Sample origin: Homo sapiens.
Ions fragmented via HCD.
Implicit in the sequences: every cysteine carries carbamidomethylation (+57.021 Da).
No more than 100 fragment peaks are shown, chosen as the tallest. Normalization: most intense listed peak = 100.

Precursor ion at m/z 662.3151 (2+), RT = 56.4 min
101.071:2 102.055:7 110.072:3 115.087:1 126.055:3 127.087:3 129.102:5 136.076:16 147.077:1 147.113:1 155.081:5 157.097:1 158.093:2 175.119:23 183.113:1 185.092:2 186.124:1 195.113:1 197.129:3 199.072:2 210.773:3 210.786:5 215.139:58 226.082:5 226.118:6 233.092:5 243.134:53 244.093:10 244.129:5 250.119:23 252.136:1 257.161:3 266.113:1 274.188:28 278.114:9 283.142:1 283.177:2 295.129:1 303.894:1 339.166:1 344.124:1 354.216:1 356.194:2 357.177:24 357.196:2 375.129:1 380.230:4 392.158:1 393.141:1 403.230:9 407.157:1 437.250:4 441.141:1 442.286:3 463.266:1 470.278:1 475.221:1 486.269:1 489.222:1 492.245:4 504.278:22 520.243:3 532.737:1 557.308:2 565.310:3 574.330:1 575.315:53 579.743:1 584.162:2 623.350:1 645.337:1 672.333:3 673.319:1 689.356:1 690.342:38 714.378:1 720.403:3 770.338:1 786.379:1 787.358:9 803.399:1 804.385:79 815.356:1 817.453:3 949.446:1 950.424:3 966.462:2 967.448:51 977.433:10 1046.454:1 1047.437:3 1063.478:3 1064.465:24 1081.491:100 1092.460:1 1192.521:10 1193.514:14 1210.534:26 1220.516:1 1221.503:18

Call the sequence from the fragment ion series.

The precursor ion (m/z 662.3151, charge 2+) has a neutral mass of 1322.616 Da.

y series, read from the C-terminus, starting from water plus a proton (19.018):
y1 175.119: +156.101 = R
y2 274.188: +99.069 = V
y3 403.230: +129.042 = perhaps E
y4 504.278: +101.048 = T
y5 575.315: +71.037 = A
y6 690.342: +115.027 = D
y7 804.385: +114.043 = N
y8 967.448: +163.063 = Y
y9 1081.491: +114.043 = N
y10 1210.534: +129.043 = E
Interval from the last y ion to the full peptide (MH+): 113.09 = L/I

b fragments, read from the N-terminus, starting with one proton (1.007):
b2 243.134: +242.127 = possibly E + L/I, or K + N
b3 357.177: +114.043 = N
b4 520.243: +163.066 = Y

Result: LENYNDAT[gap 129.042]VR, incomplete where a mass is shown. L is written for L/I.

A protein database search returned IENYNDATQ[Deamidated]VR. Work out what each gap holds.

- Q[Deamidated]: calculated 129.043, observed 129.042
Whole peptide: calculated 1322.610 Da, measured 1322.616.

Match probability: 0.99
Peaks accounted for: 102.055: imm E, 136.076: imm Y, 158.093: y1-17, 175.119: y1, 215.139: a2, 226.082: EN-18 internal, 243.134: b2, 244.093: EN internal, 250.119: NY-28 internal, 257.161: y2-17, 274.188: y2, 278.114: NY internal, 339.166: b3-18, 357.177: b3, 392.158: NYN internal, 393.141: YND internal, 403.230: y3, 407.157: ENY internal, 475.221: y8-18(2+), 486.269: y4-18, 492.245: a4, 504.278: y4, 520.243: b4, 532.737: y9-17(2+), 557.308: y5-18, 575.315: y5, 672.333: y6-18, 673.319: y6-17, 690.342: y6, 786.379: y7-18, 787.358: y7-17, 804.385: y7, 949.446: y8-18, 950.424: y8-17, 967.448: y8, 1063.478: y9-18, 1064.465: y9-17, 1081.491: y9, 1192.521: y10-18, 1193.514: y10-17, 1210.534: y10